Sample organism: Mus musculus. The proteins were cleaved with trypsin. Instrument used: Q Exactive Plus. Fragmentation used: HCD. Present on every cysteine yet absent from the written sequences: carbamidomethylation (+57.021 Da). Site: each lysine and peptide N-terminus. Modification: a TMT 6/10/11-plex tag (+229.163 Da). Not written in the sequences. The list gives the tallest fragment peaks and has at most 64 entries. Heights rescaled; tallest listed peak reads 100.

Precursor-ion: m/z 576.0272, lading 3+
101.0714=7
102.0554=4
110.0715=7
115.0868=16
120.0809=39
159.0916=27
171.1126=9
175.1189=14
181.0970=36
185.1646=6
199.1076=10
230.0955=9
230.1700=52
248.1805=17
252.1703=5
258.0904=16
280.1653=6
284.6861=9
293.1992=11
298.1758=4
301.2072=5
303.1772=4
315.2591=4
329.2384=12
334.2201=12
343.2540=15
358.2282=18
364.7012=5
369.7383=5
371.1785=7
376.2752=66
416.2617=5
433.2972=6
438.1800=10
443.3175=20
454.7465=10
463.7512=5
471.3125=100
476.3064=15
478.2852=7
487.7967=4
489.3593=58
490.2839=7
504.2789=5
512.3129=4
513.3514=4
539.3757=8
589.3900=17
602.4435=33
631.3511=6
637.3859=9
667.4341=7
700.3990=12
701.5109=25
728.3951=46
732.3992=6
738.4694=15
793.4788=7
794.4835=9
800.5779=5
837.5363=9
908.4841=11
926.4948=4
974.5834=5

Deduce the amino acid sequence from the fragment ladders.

The precursor sits at m/z 576.0272 with charge 3+, so the neutral mass is 1725.060 Da.

We read the y series from the C-terminus, starting from water plus a proton (19.018):
y1 376.2752: +357.2574 = K(+229.16)
y2 489.3593: +113.0841 = L/I
y3 602.4435: +113.0842 = L/I
y4 701.5109: +99.0674 = V
y5 800.5779: +99.0670 = V
From the final y ion to the full peptide (MH+): 925.49 = a gap that this step does not resolve

Series: b; read from: N-terminus; start: a proton (1.007):
b1 301.2072: +300.1999 = A with the terminal +229.16
b2 358.2282: +57.0210 = G
b3 471.3125: +113.0843 = L/I
b5 728.3951: +257.0826 = perhaps C(+57.02) + P, or E + Q (order unknown)
b7 926.4948: +198.0997 = perhaps P + T (order unknown)

Together the steps give AGL[257.0826 Da][198.0997 Da]VVLLK, with each open stretch written as its mass. Any L could be I.

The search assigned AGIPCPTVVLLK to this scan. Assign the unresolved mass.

257.0826 = PC[+57.0215] (calculated 257.083)
198.0997 = PT (calculated 198.100)
Peptide mass: 1725.063 Da (calculated).

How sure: high, 99%
Annotated peaks: 171.1126 is GI internal; 181.0970 is PT-H2O internal; 199.1076 is PT internal; 230.0955 is PC-CO internal; 230.1700 is intact tag; 258.0904 is PC internal; 280.1653 is PTV-H2O internal; 298.1758 is PTV internal; 301.2072 is b1+; 358.2282 is b2+; 376.2752 is y1+; 443.3175 is a3+; 471.3125 is b3+; 489.3593 is y2+; 602.4435 is y3+; 700.3990 is a5+; 701.5109 is y4+; 728.3951 is b5+; 800.5779 is y5+; 908.4841 is b7-H2O+; 926.4948 is b7+